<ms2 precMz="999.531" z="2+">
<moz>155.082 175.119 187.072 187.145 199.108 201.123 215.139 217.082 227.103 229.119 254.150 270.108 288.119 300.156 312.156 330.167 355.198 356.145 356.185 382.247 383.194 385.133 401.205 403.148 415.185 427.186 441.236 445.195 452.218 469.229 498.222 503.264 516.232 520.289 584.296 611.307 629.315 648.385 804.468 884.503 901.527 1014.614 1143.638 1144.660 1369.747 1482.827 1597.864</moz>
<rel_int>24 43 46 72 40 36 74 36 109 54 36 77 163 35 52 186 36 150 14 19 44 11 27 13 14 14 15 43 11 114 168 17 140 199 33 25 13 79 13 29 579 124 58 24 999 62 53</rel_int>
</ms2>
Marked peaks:
mz,ion
175.119,y1
520.289,y4
648.385,y5
804.468,y7
901.527,y8
1014.614,y9
1369.747,y12
1482.827,y13
1597.864,y14
187.072,b2
288.119,b3
401.205,b4
516.232,b5
629.315,b6
503.264,y4-17
884.503,y8-17
270.108,b3-18
383.194,b4-18
498.222,b5-18
611.307,b6-18
155.082,PG internal
187.145,TL-28 internal
199.108,PE-28 internal
201.123,LD-28 internal
215.139,TL internal
217.082,DT internal
227.103,PE internal
229.119,LD internal
254.150,PGV internal
312.156,DTL-18 internal
330.167,DTL internal
356.145,PEE internal
382.247,PGVK internal
445.195,DTLD internal
469.229,LPEE internal
Shortlist:
1. ADTLDLPEELPGVKPFTR (confident, 99%)
Molecular formula: C90H144N22O29
Matched intensity: 93%
Bonds covered: 11 of 17
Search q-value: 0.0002
Source protein: Methylmalonyl-CoA mutase, mitochondrial (Mmut, P16332)
Organism: Mus musculus
Stretches of unproven order: A1-D2, P7-E9, G12-V13, P15-T17

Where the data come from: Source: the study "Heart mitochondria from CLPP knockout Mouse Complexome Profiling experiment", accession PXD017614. The sample was prepared from Mus musculus. Recorded for this sample: material: heart mitochondria; extract: digitonin, BN-PAGE gel slices. The digesting enzyme was trypsin. Instrument used: Q Exactive. Processing: isotope clusters collapsed and converted to charge 1; other peaks left as measured.